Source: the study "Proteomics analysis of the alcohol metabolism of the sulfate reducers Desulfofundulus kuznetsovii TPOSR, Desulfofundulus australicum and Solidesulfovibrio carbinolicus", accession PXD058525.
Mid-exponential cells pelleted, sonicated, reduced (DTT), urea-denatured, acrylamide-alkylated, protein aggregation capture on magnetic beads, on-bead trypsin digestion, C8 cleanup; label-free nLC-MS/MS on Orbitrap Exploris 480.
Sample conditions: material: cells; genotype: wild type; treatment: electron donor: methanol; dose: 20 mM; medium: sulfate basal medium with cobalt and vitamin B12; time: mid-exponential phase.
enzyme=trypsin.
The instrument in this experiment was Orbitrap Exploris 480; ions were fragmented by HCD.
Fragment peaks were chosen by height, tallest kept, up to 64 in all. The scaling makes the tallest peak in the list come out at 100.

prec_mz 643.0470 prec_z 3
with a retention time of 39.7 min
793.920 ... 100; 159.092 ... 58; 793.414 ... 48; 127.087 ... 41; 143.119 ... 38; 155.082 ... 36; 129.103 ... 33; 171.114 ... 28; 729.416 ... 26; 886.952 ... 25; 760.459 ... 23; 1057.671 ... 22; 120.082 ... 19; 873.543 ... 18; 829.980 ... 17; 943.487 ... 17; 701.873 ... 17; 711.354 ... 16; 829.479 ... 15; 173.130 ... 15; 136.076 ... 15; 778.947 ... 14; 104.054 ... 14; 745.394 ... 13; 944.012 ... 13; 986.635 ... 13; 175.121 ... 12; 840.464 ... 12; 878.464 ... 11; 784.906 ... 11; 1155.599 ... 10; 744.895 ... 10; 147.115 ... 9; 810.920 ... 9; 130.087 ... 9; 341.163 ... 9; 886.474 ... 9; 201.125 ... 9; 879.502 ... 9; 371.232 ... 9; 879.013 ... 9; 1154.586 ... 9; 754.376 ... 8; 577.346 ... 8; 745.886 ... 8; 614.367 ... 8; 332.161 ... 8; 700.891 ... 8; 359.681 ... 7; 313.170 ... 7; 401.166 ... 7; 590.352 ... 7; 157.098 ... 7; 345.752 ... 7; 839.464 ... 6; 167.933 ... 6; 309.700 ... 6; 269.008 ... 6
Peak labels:
y1 +K: 147.12
y5: 590.35
y7 +GI: 760.46
y8 +I: 873.54
y9 +I: 986.64
y10 +A: 1057.67
y13++ +DEV: 700.89
y14++ +G: 729.42
y15++ +V: 778.95
y16++ +T: 829.48
y17++ +V: 879.01
b2 +GI: 171.11
b4 +VT: 371.23
y1-H2O: 129.10
y1-NH3: 130.09
a2: 143.12
y16++ isotope: 829.98
Putative peptide: GIVTVGDEVAIIGIKDTVK (0.99)
PTMs: none | Precursor mass error: +8.0 ppm | Matched intensity: 31% | Bond coverage: 11 of 18 | Observed mass: 1926.119 Da | Order taken from the database: G1-I2, D7-V9, G13-I14, K15-V18